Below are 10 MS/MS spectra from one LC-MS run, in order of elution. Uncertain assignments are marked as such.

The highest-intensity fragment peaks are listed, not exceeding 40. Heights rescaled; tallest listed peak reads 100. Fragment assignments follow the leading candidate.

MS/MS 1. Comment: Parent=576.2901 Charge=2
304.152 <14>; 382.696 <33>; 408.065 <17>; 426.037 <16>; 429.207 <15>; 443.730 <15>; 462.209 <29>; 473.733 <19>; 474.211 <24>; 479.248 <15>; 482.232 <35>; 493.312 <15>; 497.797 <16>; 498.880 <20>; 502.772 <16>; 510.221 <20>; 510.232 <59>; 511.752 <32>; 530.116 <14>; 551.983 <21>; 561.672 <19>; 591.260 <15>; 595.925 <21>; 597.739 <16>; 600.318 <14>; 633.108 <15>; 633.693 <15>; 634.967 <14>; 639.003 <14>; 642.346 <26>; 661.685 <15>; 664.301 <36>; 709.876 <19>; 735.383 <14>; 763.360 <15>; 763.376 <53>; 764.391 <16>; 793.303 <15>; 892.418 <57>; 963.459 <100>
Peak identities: b10++ = 482.232; b5 = 510.232; y7 = 642.346; b7 = 664.301; a8 = 735.383; b8 = 763.376; b9 = 892.418; b10 = 963.459
Peptide: HSSPTPGVEALG, probability 90%
Calculated mass: 1150.5619 Da
Residues whose order the peaks leave open: H1-T5, P6-G7, L11-G12

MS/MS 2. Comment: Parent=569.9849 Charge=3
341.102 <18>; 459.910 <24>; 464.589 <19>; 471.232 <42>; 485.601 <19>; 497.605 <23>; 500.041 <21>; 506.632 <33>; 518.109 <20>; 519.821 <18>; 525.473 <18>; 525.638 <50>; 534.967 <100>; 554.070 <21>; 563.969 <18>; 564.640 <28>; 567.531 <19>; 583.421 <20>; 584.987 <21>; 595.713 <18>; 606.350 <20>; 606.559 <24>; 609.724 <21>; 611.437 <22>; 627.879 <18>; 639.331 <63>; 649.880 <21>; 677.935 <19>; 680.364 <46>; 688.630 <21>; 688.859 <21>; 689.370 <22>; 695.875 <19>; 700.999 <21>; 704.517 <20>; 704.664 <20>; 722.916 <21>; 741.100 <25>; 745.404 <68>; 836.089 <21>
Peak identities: b8++ = 471.232; p-H2O+++ = 563.969; b11++ = 639.331; b12++ = 688.859; b13++ = 745.404
Peptide: GTFDRLHNAHKVLLS, probability 60%

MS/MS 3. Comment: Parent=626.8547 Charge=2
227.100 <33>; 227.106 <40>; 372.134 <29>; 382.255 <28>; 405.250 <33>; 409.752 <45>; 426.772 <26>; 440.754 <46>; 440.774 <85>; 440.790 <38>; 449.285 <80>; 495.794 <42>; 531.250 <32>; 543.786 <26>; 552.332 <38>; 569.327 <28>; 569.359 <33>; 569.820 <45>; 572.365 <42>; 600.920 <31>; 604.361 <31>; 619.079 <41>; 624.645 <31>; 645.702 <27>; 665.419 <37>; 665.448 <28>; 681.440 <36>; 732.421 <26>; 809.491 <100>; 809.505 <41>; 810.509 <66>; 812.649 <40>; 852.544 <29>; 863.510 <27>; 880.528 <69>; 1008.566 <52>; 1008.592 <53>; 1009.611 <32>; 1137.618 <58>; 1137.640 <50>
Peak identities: y2-H2O = 227.100; b7++ = 405.250; b8++ = 440.774; b9-H2O++ = 495.794; b10++ = 569.327; b6 = 681.440; b7 = 809.505; a8 = 852.544; b8-NH3 = 863.510; b8 = 880.528; y9-NH3 = 1008.566; b9 = 1008.592; b10 = 1137.640
Peptide: QVRALLQAQEP, probability 99%
Calculated mass: 1251.6935 Da
Residues whose order the peaks leave open: Q1-L6

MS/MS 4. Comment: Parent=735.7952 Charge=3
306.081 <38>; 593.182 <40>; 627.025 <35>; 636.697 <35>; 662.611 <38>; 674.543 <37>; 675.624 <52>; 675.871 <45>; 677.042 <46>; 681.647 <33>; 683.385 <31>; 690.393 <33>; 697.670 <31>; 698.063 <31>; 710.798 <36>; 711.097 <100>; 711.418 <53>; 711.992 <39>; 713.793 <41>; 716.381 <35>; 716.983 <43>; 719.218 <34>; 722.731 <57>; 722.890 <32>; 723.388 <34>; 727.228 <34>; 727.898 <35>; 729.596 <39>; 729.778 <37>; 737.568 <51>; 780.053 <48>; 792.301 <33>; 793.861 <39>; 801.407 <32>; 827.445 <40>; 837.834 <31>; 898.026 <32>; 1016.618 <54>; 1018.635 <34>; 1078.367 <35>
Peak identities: -
Peptide: unidentified

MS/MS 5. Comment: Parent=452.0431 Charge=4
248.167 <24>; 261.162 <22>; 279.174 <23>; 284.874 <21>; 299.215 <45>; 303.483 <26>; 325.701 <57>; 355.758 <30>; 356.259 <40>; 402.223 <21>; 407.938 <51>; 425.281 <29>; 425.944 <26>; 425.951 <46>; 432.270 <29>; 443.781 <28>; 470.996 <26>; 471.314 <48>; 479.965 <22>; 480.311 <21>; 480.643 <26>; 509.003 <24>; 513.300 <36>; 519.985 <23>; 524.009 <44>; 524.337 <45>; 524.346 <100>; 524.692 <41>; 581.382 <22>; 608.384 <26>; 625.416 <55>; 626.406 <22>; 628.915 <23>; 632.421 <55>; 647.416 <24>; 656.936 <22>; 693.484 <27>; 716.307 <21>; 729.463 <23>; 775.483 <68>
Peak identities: -
Peptide: no confident match

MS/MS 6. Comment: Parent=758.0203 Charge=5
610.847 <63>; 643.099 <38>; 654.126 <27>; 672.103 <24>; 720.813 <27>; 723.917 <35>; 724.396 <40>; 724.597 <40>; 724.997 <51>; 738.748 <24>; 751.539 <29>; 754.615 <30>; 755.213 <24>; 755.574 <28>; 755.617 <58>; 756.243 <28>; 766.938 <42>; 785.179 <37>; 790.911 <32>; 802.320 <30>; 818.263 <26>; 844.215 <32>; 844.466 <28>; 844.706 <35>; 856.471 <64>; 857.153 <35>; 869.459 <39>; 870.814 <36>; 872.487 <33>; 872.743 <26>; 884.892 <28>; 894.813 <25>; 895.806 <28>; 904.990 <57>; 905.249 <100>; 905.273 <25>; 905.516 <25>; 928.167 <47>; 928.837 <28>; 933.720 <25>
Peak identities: -
Peptide: unassigned

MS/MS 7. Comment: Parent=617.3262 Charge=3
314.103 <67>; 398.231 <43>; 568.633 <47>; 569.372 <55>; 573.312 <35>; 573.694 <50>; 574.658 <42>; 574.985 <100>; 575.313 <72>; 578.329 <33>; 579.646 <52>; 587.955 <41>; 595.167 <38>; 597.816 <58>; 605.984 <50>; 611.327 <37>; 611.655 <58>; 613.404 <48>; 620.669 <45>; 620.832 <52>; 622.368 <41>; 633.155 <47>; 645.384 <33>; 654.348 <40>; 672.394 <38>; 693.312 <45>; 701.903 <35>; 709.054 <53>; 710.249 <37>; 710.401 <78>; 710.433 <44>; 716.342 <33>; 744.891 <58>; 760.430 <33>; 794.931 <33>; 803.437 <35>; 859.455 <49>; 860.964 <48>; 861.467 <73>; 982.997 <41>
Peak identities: b3-H2O = 314.103; p-H2O+++ = 611.327; p-NH3+++ = 611.655; b12++ = 701.903; y12++ = 710.401; b14++ = 794.931; y14++ = 803.437; b15++ = 859.455; y15++ = 860.964; y15++ 13C = 861.467
Peptide: [+42.0106]-SDSVILRSVKKFGEEN, probability 90%
Calculated mass: 1848.9581 Da
Residues whose order the peaks leave open: S3-V4, I5-F12, G13-E14

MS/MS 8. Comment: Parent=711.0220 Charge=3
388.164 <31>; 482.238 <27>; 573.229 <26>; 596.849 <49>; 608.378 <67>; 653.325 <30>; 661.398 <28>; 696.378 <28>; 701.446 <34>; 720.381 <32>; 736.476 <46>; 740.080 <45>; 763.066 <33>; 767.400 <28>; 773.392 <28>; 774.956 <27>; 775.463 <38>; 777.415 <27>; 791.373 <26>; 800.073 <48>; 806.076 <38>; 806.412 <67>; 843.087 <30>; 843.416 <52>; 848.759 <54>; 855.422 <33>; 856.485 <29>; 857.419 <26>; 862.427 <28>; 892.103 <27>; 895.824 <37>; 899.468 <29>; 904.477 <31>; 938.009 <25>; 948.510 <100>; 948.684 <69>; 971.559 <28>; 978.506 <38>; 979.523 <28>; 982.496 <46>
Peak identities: y6 = 791.373
Peptide: DPFVEVPLDRTAIAWWTD, probability 45%

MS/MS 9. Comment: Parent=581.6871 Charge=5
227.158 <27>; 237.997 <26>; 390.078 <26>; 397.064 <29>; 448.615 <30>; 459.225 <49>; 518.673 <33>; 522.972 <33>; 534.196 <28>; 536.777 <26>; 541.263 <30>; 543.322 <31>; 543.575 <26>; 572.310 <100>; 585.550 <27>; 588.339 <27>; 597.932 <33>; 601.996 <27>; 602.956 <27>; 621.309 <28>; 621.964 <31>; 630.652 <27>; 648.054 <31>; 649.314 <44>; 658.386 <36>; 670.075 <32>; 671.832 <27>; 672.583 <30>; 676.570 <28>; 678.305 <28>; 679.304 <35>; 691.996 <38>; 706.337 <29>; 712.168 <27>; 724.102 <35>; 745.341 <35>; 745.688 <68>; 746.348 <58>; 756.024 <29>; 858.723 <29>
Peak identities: -
Peptide: unknown

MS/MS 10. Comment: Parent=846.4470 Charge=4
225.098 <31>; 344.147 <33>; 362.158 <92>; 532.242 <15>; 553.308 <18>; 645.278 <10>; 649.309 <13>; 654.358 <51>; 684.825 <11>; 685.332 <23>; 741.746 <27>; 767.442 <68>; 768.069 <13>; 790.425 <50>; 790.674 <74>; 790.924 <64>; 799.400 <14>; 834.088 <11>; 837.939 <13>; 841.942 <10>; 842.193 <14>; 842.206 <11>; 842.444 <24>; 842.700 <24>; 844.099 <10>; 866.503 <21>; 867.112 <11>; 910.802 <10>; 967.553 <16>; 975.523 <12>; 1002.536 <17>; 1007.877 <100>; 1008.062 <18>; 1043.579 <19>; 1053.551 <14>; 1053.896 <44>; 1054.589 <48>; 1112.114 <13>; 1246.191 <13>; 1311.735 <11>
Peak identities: -
Peptide: unidentified

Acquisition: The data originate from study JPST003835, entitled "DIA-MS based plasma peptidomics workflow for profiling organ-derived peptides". Species of origin: Mus musculus. Conditions of this sample: material: liver; extract: endogenous peptide extract. Take into account that no protease digestion was applied to these peptides. MS/MS acquired on timsTOF HT.